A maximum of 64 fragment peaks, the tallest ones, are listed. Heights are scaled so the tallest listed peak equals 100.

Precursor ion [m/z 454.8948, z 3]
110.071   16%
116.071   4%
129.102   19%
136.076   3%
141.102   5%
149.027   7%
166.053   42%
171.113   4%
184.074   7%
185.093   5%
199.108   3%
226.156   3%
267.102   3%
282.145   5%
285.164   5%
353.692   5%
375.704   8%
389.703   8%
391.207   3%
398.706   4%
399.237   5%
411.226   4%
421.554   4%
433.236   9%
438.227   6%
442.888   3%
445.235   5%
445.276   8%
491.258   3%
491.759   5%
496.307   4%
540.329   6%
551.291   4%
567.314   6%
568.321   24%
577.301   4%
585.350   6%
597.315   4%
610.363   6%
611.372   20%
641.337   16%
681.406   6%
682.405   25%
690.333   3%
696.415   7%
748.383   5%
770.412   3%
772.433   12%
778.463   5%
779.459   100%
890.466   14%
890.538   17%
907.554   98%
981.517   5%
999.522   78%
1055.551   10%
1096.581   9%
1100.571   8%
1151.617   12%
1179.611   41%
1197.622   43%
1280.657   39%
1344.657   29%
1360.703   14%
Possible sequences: {"SPRNLKTSDPTM[+15.9949]": "very strong"}
Formula: C55H95N17O21S | Precursor error: +1.2 ppm | From protein: Collagen alpha-1(XII) chain (COL12A1, Q99715) | Residues: 1089-1100 | Organism: Homo sapiens | Order not shown by the fragments: S1-P2, R3-L5, S8-D9
Ions assigned:
166.053: y1+
267.102: y2+
185.093: b2+
568.321: b5+
696.415: b6+
399.237: b7++
999.522: b9+
1096.581: b10+
1197.622: b11+
551.291: b5-NH3+
779.459: b7-H2O+
981.517: b9-H2O+
491.258: b9-H2O++
1179.611: b11-H2O+
540.329: a5+
171.113: int PT-CO
199.108: int PT

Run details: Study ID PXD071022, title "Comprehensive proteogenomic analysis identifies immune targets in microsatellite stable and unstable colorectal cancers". Species of origin: Homo sapiens. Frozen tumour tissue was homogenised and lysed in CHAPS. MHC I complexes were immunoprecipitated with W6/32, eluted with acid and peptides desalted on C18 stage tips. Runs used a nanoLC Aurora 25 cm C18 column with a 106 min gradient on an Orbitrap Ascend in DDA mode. Digestion protocol: none (no protease). MS/MS acquired on Orbitrap Ascend.